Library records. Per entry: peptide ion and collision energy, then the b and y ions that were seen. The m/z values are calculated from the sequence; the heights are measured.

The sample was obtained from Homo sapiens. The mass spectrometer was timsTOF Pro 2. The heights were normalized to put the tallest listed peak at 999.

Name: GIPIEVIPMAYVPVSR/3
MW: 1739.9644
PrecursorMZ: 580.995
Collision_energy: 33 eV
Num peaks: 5
458.272 937 y4
510.292 770 b5
609.361 999 b6
720.404 971 y6
1019.534 666 y9

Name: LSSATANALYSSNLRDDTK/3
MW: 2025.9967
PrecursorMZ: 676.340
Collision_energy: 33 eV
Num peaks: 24
248.160 315 y2
363.187 296 y3
460.240 412 b5
531.277 327 b6
599.789 454 y10^2
634.315 321 y5
645.320 263 b7
656.331 534 y11^2
691.849 459 y12^2
716.357 208 b8
748.871 404 y13^2
784.389 327 y14^2
829.441 343 b9
834.913 631 y15^2
861.442 379 y7
870.432 999 y16^2
913.948 958 y17^2
940.953 338 b18^2
948.474 105 y8
957.464 487 y18^2
1035.506 285 y9
1079.537 196 b11
1198.570 219 y10
1311.654 271 y11

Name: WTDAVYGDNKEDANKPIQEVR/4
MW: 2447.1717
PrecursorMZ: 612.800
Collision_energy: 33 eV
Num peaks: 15
274.187 311 y2
403.161 307 b3
403.230 326 y3
492.285 426 y8^2
527.804 513 y9^2
531.289 436 y4
644.373 331 y5
649.839 261 y11^2
741.425 999 y6
828.421 263 y14^2
856.932 347 y15^2
938.463 304 y16^2
983.563 304 y8
987.998 84 y17^2
1298.670 170 y11